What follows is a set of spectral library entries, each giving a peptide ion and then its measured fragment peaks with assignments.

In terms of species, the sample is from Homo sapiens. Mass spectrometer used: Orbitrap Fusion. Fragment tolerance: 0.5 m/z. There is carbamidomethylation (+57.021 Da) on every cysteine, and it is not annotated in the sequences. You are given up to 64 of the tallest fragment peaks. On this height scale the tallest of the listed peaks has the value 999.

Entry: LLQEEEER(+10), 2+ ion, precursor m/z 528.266
199.19: I = 999 <a2+>
829.29: I = 998 <y6+>
701.33: I = 611 <y5+>
406.37: I = 564
812.29: I = 496 <y6-NH3+>
830.29: I = 452 <y6+ isotope>
185.12: I = 358 <y1+>
811.34: I = 330
572.23: I = 323 <y4+>
314.21: I = 314 <y2+>
137.11: I = 266
942.41: I = 256 <y7+>
470.28: I = 233
702.28: I = 233 <y5+ isotope>
443.20: I = 208 <y3+>
227.16: I = 196 <b2+>
143.08: I = 177
130.11: I = 172
171.12: I = 163
241.08: I = 160
110.09: I = 154
813.30: I = 152 <y6-NH3+ isotope>
129.13: I = 150
700.36: I = 142
102.08: I = 135
159.10: I = 135
884.43: I = 133
200.16: I = 133
943.40: I = 131 <y7+ isotope>
646.93: I = 127
101.21: I = 125
120.16: I = 124
242.10: I = 119
797.42: I = 118
602.28: I = 117
683.28: I = 115 <y5-H2O+>
554.20: I = 114 <y4-H2O+>
175.10: I = 113
399.26: I = 108
599.31: I = 107
457.75: I = 102
832.16: I = 101
798.38: I = 98
136.13: I = 97
573.24: I = 97 <y4+ isotope>
155.07: I = 91
213.13: I = 88
145.13: I = 86
370.18: I = 85
471.38: I = 84
473.26: I = 82
157.06: I = 82
259.12: I = 80
828.38: I = 79
167.12: I = 78 <y1-H2O+>
258.09: I = 78
131.16: I = 77
312.15: I = 74
648.03: I = 73
169.09: I = 73
684.23: I = 71
867.58: I = 69
444.25: I = 65 <y3+ isotope>
603.30: I = 64
Confidence in the match: 0.99

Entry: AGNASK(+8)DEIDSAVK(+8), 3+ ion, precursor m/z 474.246
137.08: I = 999 <y1-H2O+>
155.12: I = 471 <y1+>
527.28: I = 322 <y5+>
412.25: I = 316 <y4+>
129.04: I = 304 <b2+>
884.39: I = 254 <y8+>
254.13: I = 231 <y2+>
172.08: I = 189
885.41: I = 188
243.12: I = 156 <b3+>
640.37: I = 153 <y6+>
256.08: I = 150
158.08: I = 125
675.33: I = 122 <y13++>
224.20: I = 122
528.32: I = 108 <y5+ isotope>
510.60: I = 107 <y9++>
274.06: I = 100
136.10: I = 100
185.05: I = 99
554.47: I = 96 <y10++>
769.36: I = 94 <y7+>
325.27: I = 88 <y3+>
253.14: I = 80
545.21: I = 79
529.34: I = 77
781.42: I = 74 <b8+>
186.08: I = 73
546.23: I = 73
589.52: I = 72
199.17: I = 72
285.10: I = 70
244.05: I = 69
245.05: I = 69
511.35: I = 68
321.05: I = 67
270.12: I = 67
313.17: I = 65
1107.52: I = 64 <y10+>
581.35: I = 64
468.29: I = 63
1020.55: I = 63 <y9+>
130.12: I = 61
286.12: I = 60
269.12: I = 59 <b6++>
745.25: I = 59
339.19: I = 58
653.38: I = 57
674.40: I = 57
590.32: I = 56
693.26: I = 56
236.12: I = 55
641.45: I = 55 <y6+ isotope>
226.05: I = 54 <b3-NH3+>
502.02: I = 53
646.47: I = 53
466.25: I = 53
413.27: I = 52 <y4+ isotope>
517.25: I = 52
658.26: I = 52
746.32: I = 51
159.06: I = 51
298.21: I = 51
886.35: I = 50
Confidence in the match: 0.99

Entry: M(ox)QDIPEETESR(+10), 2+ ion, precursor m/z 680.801
857.36: I = 999 <y7+>
858.31: I = 458 <y7+ isotope>
391.15: I = 418 <b3+>
276.06: I = 212 <b2+>
1085.49: I = 195 <y9+>
129.11: I = 194
165.01: I = 168
970.41: I = 150 <y8+>
631.21: I = 129 <y5+>
1044.39: I = 113
1086.41: I = 113 <y9+ isotope>
476.22: I = 111 <a4+>
502.23: I = 108 <y4+>
147.07: I = 107
272.09: I = 104 <y2+>
971.45: I = 98 <y8+ isotope>
130.07: I = 92
218.12: I = 92
327.11: I = 87
429.30: I = 85 <y7++>
356.13: I = 85
137.10: I = 84
259.05: I = 83 <b2-NH3+>
392.06: I = 82 <b3+ isotope>
185.12: I = 79 <y1+>
839.31: I = 79 <y7-H2O+>
856.31: I = 76
215.13: I = 75
915.35: I = 73
373.14: I = 71 <b3-H2O+>
717.28: I = 70
1045.34: I = 67
299.26: I = 66
412.19: I = 60
672.96: I = 59
282.07: I = 56
504.28: I = 56 <b4+>
832.35: I = 55
1232.52: I = 53
916.34: I = 52
671.68: I = 51
630.14: I = 48
800.56: I = 48
317.18: I = 47
644.33: I = 45
931.42: I = 45
446.26: I = 45
616.37: I = 45
648.86: I = 44
501.28: I = 43
1196.47: I = 42 <y10-NH3+>
612.43: I = 42
613.25: I = 42
1143.42: I = 42
227.02: I = 42
484.22: I = 42 <y4-H2O+>
234.11: I = 41
374.07: I = 41
639.59: I = 41
760.30: I = 40 <y6+>
244.00: I = 40
701.32: I = 40
625.32: I = 39
212.08: I = 39
Confidence in the match: 0.99

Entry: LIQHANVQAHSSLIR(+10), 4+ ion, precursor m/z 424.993
587.31: I = 999
585.37: I = 902 <y5+>
485.21: I = 667
244.11: I = 628
199.17: I = 602 <a2+>
233.11: I = 568
185.10: I = 545 <y1+>
484.24: I = 520
588.31: I = 496
621.31: I = 490
217.09: I = 481
249.06: I = 476
793.43: I = 430 <y7+>
722.39: I = 419 <y6+>
169.11: I = 419
171.13: I = 417
734.35: I = 348
175.07: I = 343
622.32: I = 340
186.13: I = 334
209.11: I = 333 <b2-H2O+>
221.16: I = 328
361.47: I = 315
498.32: I = 304 <y4+>
147.10: I = 293
735.31: I = 289
921.48: I = 288 <y8+>
586.33: I = 273 <y5+ isotope>
605.21: I = 263
172.11: I = 256
442.43: I = 251
532.29: I = 248
531.28: I = 242
448.25: I = 239
452.43: I = 237
245.15: I = 235
362.16: I = 221
479.53: I = 220
248.12: I = 211
723.41: I = 205 <y6+ isotope>
379.30: I = 205
358.25: I = 203
736.20: I = 201
226.10: I = 193
794.43: I = 192 <y7+ isotope>
181.09: I = 190
234.12: I = 189
320.12: I = 188
486.20: I = 185
258.08: I = 184
225.05: I = 184
434.24: I = 183
533.31: I = 182
567.49: I = 180
201.14: I = 174
380.33: I = 174
276.10: I = 171
433.24: I = 170
330.19: I = 170
200.16: I = 168
266.26: I = 160
620.32: I = 159
623.28: I = 159
220.18: I = 159
Confidence in the match: 0.99

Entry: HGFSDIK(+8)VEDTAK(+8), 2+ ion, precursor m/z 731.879
137.09: I = 999 <y1-H2O+>
195.12: I = 964 <b2+>
155.10: I = 484 <y1+>
1325.71: I = 458 <y12+>
657.29: I = 433 <b6+>
544.23: I = 419 <b5+>
470.26: I = 362
327.22: I = 342 <y3+>
722.67: I = 318 <parent-H2O++>
714.40: I = 317
185.11: I = 312
663.47: I = 303 <y12++>
1268.60: I = 300 <y11+>
387.11: I = 290
723.39: I = 290
324.18: I = 285 <b3-H2O+>
1326.62: I = 282 <y12+ isotope>
919.55: I = 277 <y8+>
342.12: I = 276 <b3+>
269.19: I = 267
136.05: I = 260
533.50: I = 253
284.18: I = 250
670.38: I = 241 <y6+>
1034.50: I = 233 <y9+>
713.52: I = 232
1121.57: I = 221 <y10+>
367.06: I = 221
571.17: I = 221 <y5+>
664.37: I = 221
683.08: I = 221
1269.56: I = 208 <y11+ isotope>
806.47: I = 206 <y7+>
675.35: I = 204
129.11: I = 199
874.43: I = 198 <b8-H2O+>
658.40: I = 196 <b6+ isotope>
201.16: I = 192
1194.51: I = 191
442.21: I = 189 <y4+>
793.41: I = 181 <b7+>
970.46: I = 181
1065.50: I = 181
1136.52: I = 178 <b10+>
842.49: I = 176
167.08: I = 173 <a2+>
629.33: I = 170 <a6+>
226.19: I = 168 <y2+>
1198.59: I = 166
402.71: I = 165
318.22: I = 165
920.48: I = 165 <y8+ isotope>
173.12: I = 164
573.29: I = 161
771.36: I = 161
1195.43: I = 158
147.07: I = 157
704.42: I = 156
530.16: I = 155
447.27: I = 154
805.38: I = 151
247.10: I = 151
429.16: I = 150 <b4+>
532.51: I = 150
Confidence in the match: 0.99